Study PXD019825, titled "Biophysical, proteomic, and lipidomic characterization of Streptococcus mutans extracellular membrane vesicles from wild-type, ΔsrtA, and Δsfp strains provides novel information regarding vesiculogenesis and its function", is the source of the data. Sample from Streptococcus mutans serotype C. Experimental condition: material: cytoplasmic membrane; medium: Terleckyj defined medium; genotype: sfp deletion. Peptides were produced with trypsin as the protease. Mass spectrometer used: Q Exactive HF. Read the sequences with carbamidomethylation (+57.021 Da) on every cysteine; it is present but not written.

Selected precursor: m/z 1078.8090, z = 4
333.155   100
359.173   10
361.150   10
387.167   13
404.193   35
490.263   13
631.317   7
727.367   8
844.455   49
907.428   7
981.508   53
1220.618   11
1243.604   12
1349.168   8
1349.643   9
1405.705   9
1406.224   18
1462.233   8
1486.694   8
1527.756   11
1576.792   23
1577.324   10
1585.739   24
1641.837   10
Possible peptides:
1. ANFALGGITNAMVELLEEGLVDKILDVQDFDHPSAVSLDR (90%)
Modified residues: none
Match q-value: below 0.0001
From protein: Citrate lyase alpha chain (cilA, Q8DUC1)
Stretches of unproven order: A1-F3, L5-G7, I8-A11, M12-E14, E17-I24, L25-D26, Q28-D29, F30-D31, P33-V36, S37-R40
Matched peaks:
* 333.16 = b3+
* 981.51 = y9+
* 844.46 = y8+
* 404.19 = b4+
* 1585.74 = y14+
* 387.17 = b4-NH3+
* 490.26 = y4+
* 1243.60 = y11+
* 1641.84 = y29++
* 1405.71 = y25++
* 1349.17 = y24++
* 1462.23 = y26++
* 1486.69 = y13+
* 727.37 = b8-NH3+
* 907.43 = y16++
* 631.32 = b7+